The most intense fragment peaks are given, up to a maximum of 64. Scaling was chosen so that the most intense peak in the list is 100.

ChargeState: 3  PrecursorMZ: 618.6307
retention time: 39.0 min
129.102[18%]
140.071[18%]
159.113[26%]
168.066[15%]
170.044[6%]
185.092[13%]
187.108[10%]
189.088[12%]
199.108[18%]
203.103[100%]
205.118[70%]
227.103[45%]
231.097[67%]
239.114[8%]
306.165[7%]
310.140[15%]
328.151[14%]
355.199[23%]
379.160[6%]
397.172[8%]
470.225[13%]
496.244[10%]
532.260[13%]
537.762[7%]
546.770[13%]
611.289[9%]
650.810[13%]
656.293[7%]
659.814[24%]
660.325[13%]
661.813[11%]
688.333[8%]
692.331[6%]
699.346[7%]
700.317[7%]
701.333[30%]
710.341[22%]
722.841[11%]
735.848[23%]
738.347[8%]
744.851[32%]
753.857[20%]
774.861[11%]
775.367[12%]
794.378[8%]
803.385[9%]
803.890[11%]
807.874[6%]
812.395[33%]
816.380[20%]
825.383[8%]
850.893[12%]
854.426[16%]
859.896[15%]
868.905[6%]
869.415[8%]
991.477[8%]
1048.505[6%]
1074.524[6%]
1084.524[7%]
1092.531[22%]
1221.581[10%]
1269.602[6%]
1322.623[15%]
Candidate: REVM(ox)TTEEMKNNVEK (0.45); another sequence or form (0.55)
Precursor neutral mass: 1852.870 Da
Assigned peaks: {"y8": 991.477, "y8++": 496.244, "y10": 1221.581, "y10++": 611.289, "y11": 1322.623, "y11++": 661.813, "b4": 532.260, "y1-H2O": 129.102}

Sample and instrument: The sample comes from Bos taurus. Conditions of this sample: strain: German Holstein; material: kidney cortex and medulla; medium: total mixed ration, 15% crude protein. Digestion was done with trypsin. The spectra were recorded on Q Exactive HF.